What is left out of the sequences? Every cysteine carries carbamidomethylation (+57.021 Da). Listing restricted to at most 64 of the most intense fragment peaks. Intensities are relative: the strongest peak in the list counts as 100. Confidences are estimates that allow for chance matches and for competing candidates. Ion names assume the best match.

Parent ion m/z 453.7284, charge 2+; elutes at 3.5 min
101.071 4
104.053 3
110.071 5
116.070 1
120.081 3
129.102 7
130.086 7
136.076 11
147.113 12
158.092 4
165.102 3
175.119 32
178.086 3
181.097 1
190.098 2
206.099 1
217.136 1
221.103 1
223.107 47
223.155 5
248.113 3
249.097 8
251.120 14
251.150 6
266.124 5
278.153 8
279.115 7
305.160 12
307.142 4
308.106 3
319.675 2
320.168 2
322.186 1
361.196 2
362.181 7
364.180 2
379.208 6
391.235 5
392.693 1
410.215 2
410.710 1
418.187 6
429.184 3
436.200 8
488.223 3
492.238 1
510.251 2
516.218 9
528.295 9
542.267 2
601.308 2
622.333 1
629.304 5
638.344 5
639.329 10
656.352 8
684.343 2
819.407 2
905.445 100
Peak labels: 147.11 is y1; 278.15 is y2; 391.24 is y3; 528.30 is y4; 656.35 is y5; 819.41 is y6; 410.22 is y6²⁺; 516.22 is b4; 629.30 is b5; 129.10 is y1-H2O; 130.09 is y1-NH3; 639.33 is y5-NH3; 320.17 is y5-NH3²⁺; 223.11 is a2; 488.22 is a4; 601.31 is a5; 379.21 is QHI internal; 429.18 is YQH internal; 510.25 is QHIM internal; 542.27 is YQHI internal; 101.07 is immonium Q; 104.05 is immonium M; 110.07 is immonium H; 136.08 is immonium Y
Sequence: SYQHIMK
Assignment confidence: 99%
PTMs: none
Formula: C40H63N11O11S
Precursor mass error: -0.7 ppm
Explained intensity: 40%
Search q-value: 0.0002
Observed mass: 905.442 Da
Residues whose order the peaks leave open: none

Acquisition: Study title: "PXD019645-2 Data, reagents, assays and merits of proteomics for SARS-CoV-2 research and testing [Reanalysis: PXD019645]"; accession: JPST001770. Digestion protease: trypsin. Instrument of acquisition: Orbitrap Fusion Lumos.